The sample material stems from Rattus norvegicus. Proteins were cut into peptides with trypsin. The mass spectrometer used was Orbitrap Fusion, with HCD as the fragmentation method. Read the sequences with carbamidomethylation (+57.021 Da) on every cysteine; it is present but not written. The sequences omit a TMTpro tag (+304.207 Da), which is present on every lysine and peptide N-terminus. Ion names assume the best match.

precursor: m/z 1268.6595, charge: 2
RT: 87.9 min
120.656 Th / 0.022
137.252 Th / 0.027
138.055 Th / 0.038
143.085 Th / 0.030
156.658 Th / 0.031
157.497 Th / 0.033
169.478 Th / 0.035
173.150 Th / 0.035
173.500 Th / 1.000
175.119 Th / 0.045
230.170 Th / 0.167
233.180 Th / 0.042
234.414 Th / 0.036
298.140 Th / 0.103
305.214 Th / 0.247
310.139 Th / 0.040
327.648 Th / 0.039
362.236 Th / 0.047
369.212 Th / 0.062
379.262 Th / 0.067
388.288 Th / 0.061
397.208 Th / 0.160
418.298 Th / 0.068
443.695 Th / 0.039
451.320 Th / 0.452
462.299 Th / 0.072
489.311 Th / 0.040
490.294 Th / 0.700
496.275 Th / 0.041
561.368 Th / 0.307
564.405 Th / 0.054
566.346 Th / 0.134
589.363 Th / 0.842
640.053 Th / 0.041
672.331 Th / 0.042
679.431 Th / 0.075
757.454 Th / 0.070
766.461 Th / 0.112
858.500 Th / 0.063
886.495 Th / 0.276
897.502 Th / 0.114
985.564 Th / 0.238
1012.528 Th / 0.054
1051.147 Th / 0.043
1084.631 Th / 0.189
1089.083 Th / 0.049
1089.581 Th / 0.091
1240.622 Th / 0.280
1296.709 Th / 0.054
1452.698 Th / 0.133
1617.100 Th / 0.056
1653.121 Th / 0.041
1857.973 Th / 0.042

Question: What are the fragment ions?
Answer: 451.320 (y1 +K) | 566.346 (y2 +D) | 679.431 (y3 +L) | 766.461 (y4 +S) | 897.502 (y5 +M) | 1012.528 (y6 +D) | 1240.622 (y8 +PM) | 1452.698 (y10 +PD) | 362.236 (b1 +G) | 490.294 (b2 +Q) | 589.363 (b3 +V) | 757.454 (b5 +PA) | 886.495 (b6 +E) | 985.564 (b7 +V) | 1084.631 (b8 +V) | 1296.709 (b10 +PD) | 462.299 (a2) | 561.368 (a3) | 858.500 (a6) | 298.140 (internal PAE) | 310.139 (internal PDP) | 397.208 (internal VPAE) | 496.275 (internal PAEVV) | 305.214 (intact tag)

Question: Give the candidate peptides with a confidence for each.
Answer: GQVPAEVVPDPMDMSLDK - 0.90

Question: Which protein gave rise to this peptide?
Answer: Similar to CLIP-170-related protein (Predicted) (Clip3, A6J9W1), residues 231 to 248.

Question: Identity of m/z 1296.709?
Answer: m/z 1296.709 is due to b10, that is, the first 10 residues (GQVPAEVVPD), charge 1+.

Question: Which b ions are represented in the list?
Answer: b1, b2, b3, b5, b6, b7, b8 and b10.

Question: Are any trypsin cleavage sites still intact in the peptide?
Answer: No, none.